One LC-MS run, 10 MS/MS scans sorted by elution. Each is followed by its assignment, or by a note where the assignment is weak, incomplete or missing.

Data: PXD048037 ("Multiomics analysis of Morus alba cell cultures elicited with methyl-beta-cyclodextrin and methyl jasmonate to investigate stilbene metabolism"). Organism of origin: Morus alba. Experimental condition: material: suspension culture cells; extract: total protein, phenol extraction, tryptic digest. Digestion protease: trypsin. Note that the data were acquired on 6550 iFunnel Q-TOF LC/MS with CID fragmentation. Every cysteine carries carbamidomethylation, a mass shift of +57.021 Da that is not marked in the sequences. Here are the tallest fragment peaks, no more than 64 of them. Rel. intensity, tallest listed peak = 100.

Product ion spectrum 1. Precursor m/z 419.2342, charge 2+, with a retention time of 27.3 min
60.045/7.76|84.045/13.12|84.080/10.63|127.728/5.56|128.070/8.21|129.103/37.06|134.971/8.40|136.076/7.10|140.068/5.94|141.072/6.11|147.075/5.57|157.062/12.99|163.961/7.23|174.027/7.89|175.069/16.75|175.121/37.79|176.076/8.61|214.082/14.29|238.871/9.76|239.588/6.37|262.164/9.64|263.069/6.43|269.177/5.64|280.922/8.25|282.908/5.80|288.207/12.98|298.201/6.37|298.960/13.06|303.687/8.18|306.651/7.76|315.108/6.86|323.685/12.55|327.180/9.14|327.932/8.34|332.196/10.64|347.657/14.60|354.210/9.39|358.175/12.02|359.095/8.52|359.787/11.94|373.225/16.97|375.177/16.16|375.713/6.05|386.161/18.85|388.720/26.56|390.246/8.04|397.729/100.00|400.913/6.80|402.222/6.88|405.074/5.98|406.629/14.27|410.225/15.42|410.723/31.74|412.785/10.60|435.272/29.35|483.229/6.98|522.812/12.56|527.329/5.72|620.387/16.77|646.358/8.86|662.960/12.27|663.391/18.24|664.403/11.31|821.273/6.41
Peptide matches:
- SSGK[+43.0058]FLR	85%
- another sequence or form	15%
Mods: carbamylation on K4; Elemental formula: C36H60N12O11; Calculated mass: 836.4505 Da; Backbone bonds with an ion: 6 of 6; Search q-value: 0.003; Observed mass: 836.454 Da; Stretches of unproven order: none
Annotation: {"175.121": "y(1)", "288.207": "y(2)", "435.272": "y(3)", "303.687": "y(4)^2+", "663.391": "y(5)", "332.196": "y(5)^2+", "375.713": "y(6)^2+", "175.069": "b(2)", "646.358": "y(5)-NH3", "323.685": "y(5)-NH3^2+", "157.062": "b(2)-H2O", "214.082": "b(3)-H2O", "386.161": "b(4)-NH3", "60.045": "a(1)", "147.075": "a(2)", "410.225": "p-H2O^2+", "410.723": "p-NH3^2+"}

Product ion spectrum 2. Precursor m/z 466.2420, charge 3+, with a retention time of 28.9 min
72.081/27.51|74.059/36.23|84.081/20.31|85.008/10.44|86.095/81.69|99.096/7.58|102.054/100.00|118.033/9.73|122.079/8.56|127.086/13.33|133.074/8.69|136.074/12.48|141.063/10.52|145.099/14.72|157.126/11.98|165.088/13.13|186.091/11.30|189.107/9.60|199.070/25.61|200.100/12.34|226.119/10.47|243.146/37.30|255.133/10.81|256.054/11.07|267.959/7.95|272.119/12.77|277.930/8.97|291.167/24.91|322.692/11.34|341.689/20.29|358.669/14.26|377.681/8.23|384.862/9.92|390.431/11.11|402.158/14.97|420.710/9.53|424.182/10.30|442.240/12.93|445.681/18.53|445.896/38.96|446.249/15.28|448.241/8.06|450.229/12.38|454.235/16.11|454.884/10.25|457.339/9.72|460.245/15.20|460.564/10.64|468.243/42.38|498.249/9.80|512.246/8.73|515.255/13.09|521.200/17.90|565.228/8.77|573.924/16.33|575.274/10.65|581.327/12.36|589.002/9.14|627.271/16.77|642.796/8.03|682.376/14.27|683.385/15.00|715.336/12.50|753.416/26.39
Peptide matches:
- AK[+43.0058]ANSEATLGTYK	85%
- another sequence or form	15%
Mods: carbamylation on K2; Elemental formula: C59H97N17O22; Calculated mass: 1395.6994 Da; Backbone bonds with an ion: 7 of 12; From protein: Fructose-bisphosphate aldolase (L484_013807, W9R450); Observed mass: 1395.704 Da; Stretches of unproven order: A1-K2, A3-S5, G10-Y12
Annotation: {"74.059": "y(1)^2+", "468.243": "y(4)", "581.327": "y(5)", "291.167": "y(5)^2+", "682.376": "y(6)", "341.689": "y(6)^2+", "753.416": "y(7)", "243.146": "b(2)", "515.255": "b(5)", "715.336": "b(7)", "450.229": "y(4)-H2O", "226.119": "b(2)-NH3", "627.271": "b(6)-NH3", "460.245": "p-H2O^3+", "460.564": "p-NH3^3+", "402.158": "internal ANSE", "84.081": "immonium K-NH3", "86.095": "immonium L/I", "102.054": "immonium E", "136.074": "immonium Y"}

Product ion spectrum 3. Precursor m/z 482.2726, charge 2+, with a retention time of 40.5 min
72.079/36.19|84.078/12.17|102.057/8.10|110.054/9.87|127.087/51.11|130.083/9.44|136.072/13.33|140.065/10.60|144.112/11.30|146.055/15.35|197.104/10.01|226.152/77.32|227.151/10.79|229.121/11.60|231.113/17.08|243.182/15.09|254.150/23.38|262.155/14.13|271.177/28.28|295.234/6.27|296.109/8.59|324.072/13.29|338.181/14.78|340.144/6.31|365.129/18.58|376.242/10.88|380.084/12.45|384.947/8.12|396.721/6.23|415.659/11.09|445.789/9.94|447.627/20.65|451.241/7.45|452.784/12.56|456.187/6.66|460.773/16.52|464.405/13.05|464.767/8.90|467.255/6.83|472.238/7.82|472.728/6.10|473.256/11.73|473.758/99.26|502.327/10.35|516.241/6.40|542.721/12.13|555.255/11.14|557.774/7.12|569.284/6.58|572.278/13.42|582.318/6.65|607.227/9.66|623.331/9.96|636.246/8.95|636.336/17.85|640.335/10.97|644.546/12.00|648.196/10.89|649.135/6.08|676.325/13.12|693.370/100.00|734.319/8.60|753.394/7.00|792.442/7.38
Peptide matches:
- K[+43.0058]VGNFLSR	90%
Mods: carbamylation on K1; Elemental formula: C42H70N14O12; Calculated mass: 962.5298 Da; Backbone bonds with an ion: 4 of 7; From protein: UTP--glucose-1-phosphate uridylyltransferase (L484_007784, W9S3E1); Observed mass: 962.531 Da; Stretches of unproven order: N4-L6, S7-R8
Annotation: {"262.155": "y(2)", "636.336": "y(5)", "693.370": "y(6)", "792.442": "y(7)", "396.721": "y(7)^2+", "271.177": "b(2)", "338.181": "y(6)-H2O^2+", "254.150": "b(2)-NH3", "572.278": "b(5)-NH3", "144.112": "a(1)", "243.182": "a(2)", "473.758": "p-NH3^2+", "72.079": "immonium V"}

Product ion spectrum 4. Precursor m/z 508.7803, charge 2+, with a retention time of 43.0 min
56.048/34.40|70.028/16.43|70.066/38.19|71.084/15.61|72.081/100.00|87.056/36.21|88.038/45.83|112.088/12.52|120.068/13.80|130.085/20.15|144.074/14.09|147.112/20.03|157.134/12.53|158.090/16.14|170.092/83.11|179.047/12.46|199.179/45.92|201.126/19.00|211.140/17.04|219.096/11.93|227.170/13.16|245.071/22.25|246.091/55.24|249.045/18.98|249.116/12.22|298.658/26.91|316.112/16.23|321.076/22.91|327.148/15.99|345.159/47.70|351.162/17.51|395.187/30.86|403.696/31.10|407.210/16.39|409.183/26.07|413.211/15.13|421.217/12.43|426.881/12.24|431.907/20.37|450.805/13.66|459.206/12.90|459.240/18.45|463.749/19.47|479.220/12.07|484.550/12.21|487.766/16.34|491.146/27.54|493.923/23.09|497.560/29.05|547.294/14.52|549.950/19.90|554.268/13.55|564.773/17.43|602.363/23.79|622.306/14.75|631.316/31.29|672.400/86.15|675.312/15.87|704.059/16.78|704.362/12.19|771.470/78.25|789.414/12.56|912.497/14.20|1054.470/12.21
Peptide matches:
- NMVNQGLLK	90%
Mods: none; Elemental formula: C43H77N13O13S; Calculated mass: 1015.5485 Da; Backbone bonds with an ion: 4 of 8; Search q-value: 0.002; From protein: Aspartic proteinase (L484_008067, W9RRG4); Observed mass: 1015.546 Da; Stretches of unproven order: N1-M2, Q5-L8
Annotation: {"147.112": "y(1)", "672.400": "y(6)", "771.470": "y(7)", "246.091": "b(2)", "345.159": "b(3)", "459.206": "b(4)", "130.085": "y(1)-NH3", "327.148": "b(3)-H2O", "87.056": "a(1)", "413.211": "internal NQGL", "72.081": "immonium V"}

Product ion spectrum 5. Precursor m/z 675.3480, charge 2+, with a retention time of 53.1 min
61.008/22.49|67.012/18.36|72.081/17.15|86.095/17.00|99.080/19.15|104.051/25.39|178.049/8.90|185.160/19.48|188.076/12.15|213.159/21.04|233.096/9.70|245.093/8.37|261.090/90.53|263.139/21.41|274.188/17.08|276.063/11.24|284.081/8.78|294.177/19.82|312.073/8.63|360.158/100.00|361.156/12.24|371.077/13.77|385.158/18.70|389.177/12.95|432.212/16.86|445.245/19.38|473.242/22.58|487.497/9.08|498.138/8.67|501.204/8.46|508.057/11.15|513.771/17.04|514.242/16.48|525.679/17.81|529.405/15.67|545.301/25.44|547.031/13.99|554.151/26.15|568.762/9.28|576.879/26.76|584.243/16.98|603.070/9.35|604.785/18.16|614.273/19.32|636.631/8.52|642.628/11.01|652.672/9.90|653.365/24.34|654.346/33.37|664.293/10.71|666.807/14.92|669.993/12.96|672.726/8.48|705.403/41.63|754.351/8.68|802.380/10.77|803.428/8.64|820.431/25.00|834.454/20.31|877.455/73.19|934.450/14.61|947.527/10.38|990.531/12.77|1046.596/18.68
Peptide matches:
- MEVIGDPK[+43.0058]YVR	85%
- another sequence or form	15%
Mods: carbamylation on K8; Elemental formula: C59H96N16O18S; Calculated mass: 1348.6809 Da; Backbone bonds with an ion: 6 of 10; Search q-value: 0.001; From protein: NADP-dependent oxidoreductase domain-containing protein (L484_022319, W9QJ44); Observed mass: 1348.681 Da; Stretches of unproven order: M1-E2, P7-Y9, V10-R11
Annotation: {"274.188": "y(2)", "705.403": "y(5)", "820.431": "y(6)", "877.455": "y(7)", "990.531": "y(8)", "545.301": "y(9)^2+", "261.090": "b(2)", "360.158": "b(3)", "473.242": "b(4)", "233.096": "a(2)", "445.245": "a(4)", "72.081": "immonium V", "86.095": "immonium L/I", "104.051": "immonium M"}

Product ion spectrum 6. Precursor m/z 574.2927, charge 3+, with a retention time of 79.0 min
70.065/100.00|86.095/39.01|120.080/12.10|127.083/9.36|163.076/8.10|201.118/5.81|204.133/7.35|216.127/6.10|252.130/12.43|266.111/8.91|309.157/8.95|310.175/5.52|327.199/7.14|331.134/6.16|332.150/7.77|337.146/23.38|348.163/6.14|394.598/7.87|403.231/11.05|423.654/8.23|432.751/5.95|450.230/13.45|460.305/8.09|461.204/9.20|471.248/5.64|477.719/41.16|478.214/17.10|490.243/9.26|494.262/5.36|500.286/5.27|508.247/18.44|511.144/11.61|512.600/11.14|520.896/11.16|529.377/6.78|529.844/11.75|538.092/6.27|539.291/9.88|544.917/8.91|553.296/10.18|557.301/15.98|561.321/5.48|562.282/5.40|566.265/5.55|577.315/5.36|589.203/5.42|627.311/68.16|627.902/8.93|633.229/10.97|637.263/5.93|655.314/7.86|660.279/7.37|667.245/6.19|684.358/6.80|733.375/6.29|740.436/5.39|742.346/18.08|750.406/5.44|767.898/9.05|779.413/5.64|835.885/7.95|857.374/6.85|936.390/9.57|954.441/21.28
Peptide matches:
- NK[+43.0058]LTGPIPDSFGEFR	55%
- [+43.0058]-NKLTGPIPDSFGEFR	25%
- another sequence or form	20%
Observed mass: 1719.856 Da
Annotation, assuming the first: {"508.247": "y(4)", "655.314": "y(5)", "742.346": "y(6)", "857.374": "y(7)", "954.441": "y(8)", "477.719": "y(8)^2+", "500.286": "b(4)", "557.301": "b(5)", "432.751": "b(8)^2+", "490.243": "y(4)-H2O", "539.291": "b(5)-H2O", "750.406": "b(7)-NH3", "627.311": "b(12)-NH3^2+", "70.065": "immonium P", "86.095": "immonium L/I", "120.080": "immonium F"}

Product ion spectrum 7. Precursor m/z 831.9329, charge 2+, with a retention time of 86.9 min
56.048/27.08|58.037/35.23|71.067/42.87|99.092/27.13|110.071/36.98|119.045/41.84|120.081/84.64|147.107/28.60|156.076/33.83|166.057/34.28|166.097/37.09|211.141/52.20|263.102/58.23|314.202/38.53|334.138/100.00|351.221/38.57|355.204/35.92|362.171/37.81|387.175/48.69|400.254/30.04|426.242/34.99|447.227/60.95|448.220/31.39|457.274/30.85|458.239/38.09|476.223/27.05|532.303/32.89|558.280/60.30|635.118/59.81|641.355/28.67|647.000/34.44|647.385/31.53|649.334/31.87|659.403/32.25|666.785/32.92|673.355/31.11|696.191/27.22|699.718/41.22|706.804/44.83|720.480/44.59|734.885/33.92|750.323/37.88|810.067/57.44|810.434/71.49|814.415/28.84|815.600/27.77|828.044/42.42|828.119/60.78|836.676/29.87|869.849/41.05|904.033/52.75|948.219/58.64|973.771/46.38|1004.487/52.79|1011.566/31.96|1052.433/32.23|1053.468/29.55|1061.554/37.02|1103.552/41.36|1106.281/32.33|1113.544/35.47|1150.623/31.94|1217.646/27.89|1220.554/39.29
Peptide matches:
- FDALLVDLKEAEEK[+43.0058]	35%
- FDALLVDLK[+43.0058]EAEEK	5%
- another sequence or form	60%
Observed mass: 1661.851 Da
Annotation, assuming the first: {"1004.487": "y(8)", "1103.552": "y(9)", "263.102": "b(2)", "334.138": "b(3)", "120.081": "immonium F"}

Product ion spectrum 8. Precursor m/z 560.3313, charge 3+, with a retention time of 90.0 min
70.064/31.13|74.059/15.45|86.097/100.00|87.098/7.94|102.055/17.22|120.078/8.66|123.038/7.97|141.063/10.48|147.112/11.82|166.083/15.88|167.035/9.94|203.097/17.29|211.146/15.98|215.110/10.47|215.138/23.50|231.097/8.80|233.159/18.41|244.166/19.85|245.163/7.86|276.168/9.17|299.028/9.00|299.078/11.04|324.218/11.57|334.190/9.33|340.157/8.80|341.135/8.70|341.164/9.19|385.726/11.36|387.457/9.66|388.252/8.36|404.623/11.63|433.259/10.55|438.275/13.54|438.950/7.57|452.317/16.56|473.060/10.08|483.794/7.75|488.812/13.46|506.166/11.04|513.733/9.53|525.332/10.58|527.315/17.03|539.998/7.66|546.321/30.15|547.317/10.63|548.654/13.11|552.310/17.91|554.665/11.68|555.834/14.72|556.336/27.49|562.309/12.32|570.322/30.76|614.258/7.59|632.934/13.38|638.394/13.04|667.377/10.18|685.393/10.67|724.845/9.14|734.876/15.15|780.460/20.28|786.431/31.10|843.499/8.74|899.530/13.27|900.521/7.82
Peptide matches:
- [+43.0058]-EGKLVPLLTEAGALPK	70%
- EGK[+43.0058]LVPLLTEAGALPK	15%
- another sequence or form	15%
From protein: Glutaredoxin (X2C0H0); Observed mass: 1677.972 Da
Annotation, assuming the first: {"147.112": "y(1)", "74.059": "y(1)^2+", "244.166": "y(2)", "556.336": "y(6)", "685.393": "y(7)", "786.431": "y(8)", "899.530": "y(9)", "570.322": "b(5)", "667.377": "b(6)", "334.190": "b(6)^2+", "780.460": "b(7)", "546.321": "y(11)-H2O^2+", "340.157": "b(3)-H2O", "552.310": "b(5)-H2O", "438.275": "b(8)-H2O^2+", "215.138": "internal LT", "231.097": "internal TE", "70.064": "immonium P", "86.097": "immonium L/I", "102.055": "immonium E"}

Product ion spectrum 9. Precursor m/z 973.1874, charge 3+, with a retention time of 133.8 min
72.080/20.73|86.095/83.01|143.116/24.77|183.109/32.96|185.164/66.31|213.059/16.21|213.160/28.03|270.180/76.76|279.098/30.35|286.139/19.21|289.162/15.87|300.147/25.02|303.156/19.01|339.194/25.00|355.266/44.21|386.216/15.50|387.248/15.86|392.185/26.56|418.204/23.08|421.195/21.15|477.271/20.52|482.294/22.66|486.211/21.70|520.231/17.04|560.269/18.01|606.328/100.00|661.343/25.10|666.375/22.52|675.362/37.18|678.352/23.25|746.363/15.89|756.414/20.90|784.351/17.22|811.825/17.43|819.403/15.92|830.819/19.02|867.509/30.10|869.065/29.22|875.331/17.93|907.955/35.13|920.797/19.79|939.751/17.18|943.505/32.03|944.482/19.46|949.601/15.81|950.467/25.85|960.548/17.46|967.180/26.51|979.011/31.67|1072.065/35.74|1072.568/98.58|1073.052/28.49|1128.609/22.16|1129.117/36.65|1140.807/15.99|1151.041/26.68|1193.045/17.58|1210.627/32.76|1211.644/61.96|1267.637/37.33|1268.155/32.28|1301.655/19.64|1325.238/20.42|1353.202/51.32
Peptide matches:
- LVGIDYLSVAAFN[+0.9840]DLIPSHLVFLENR selected as M+1	85%
- another sequence or form	15%
Mods: deamidation on N13; Elemental formula: C136H210N32O39; Calculated mass: 2915.5433 Da; Backbone bonds with an ion: 11 of 25; From protein: Kynurenine formamidase (L484_027457, W9S644); Observed mass: 2916.540 Da (M+1 peak); Stretches of unproven order: L1-V2, D5-Y6, S8-V9, A11-I16, P17-V21, F22-L23, N25-R26
Annotation: {"289.162": "y(2)", "418.204": "y(3)", "678.352": "y(5)", "1211.644": "y(10)", "606.328": "y(10)^2+", "943.505": "y(16)^2+", "979.011": "y(17)^2+", "1072.065": "y(19)^2+", "1128.609": "y(20)^2+", "1267.637": "y(22)^2+", "213.160": "b(2)", "270.180": "b(3)", "661.343": "b(6)", "960.548": "b(9)", "756.414": "b(7)-H2O", "185.164": "a(2)", "967.180": "p-NH3^3+", "286.139": "internal GID", "72.080": "immonium V", "86.095": "immonium L/I", "1072.568": "y(19)^2+ 13C", "1129.117": "y(20)^2+ 13C"}

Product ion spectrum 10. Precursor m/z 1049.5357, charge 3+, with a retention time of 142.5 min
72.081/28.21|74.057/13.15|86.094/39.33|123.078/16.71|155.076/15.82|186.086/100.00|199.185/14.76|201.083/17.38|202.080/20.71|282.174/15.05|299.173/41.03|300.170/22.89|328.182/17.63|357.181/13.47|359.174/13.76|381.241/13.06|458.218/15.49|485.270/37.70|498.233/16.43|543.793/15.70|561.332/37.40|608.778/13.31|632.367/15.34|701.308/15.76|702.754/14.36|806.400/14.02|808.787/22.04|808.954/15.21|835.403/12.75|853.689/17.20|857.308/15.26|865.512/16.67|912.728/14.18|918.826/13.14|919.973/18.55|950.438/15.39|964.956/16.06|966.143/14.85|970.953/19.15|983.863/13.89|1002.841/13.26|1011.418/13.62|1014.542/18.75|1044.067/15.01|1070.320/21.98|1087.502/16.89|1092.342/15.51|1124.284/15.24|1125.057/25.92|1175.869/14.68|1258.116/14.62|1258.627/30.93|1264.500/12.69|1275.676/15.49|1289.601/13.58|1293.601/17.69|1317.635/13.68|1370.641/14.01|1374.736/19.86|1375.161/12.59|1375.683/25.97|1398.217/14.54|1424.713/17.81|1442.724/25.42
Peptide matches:
- GQIVSFGEMLIDFVPTVSGVSLAEAPGFLK with a calcium ion in place of two protons (+37.947 Da); the site is not settled	40%
- another sequence or form	60%
Observed mass: 3145.585 Da
Annotation: {"561.332": "y(5)", "632.367": "y(6)", "1275.676": "y(13)", "1374.736": "y(14)", "1258.116": "y(24)^2+", "1375.161": "y(26)^2+", "1424.713": "y(27)^2+", "186.086": "b(2)", "299.173": "b(3)", "485.270": "b(5)", "1014.542": "y(10)-H2O", "72.081": "immonium V", "86.094": "immonium L/I", "1258.627": "y(24)^2+ 13C"}